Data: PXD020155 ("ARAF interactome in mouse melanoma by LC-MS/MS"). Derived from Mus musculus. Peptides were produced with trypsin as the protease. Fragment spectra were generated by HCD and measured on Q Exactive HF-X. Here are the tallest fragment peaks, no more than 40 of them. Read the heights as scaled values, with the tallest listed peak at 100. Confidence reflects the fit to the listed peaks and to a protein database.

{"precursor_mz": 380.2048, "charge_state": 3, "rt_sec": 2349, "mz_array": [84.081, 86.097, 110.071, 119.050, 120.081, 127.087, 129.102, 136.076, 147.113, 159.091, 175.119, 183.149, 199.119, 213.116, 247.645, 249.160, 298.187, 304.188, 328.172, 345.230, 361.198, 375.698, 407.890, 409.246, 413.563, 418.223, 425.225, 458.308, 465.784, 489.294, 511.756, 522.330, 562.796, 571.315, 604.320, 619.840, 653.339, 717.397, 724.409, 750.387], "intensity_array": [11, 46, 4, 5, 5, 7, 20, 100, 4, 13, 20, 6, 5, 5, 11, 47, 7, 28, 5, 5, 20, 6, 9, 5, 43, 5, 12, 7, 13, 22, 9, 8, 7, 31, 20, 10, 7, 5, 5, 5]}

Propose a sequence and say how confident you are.
VWEEHLVAR
Certainty: 99%
Other contenders: none close

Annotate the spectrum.
86.097 is immonium L/I; 175.119 is y1; 159.091 is immonium W; 511.756 is y8-NH3++; 458.308 is y4; 298.187 is y5++; 418.223 is y7-H2O++; 724.409 is y6; 110.071 is immonium H

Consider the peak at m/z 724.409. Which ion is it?
Ion: y6. m/z: 724.409. Corresponds to the last 6 residues (EHLVAR), charge 1+.

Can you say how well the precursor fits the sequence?
The mass error is -0.5 ppm, as the calculated m/z is 380.2050.

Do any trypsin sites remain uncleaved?
No.

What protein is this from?
Serine/threonine-protein kinase Nek1 (Nek1, P51954), residues 592 to 600.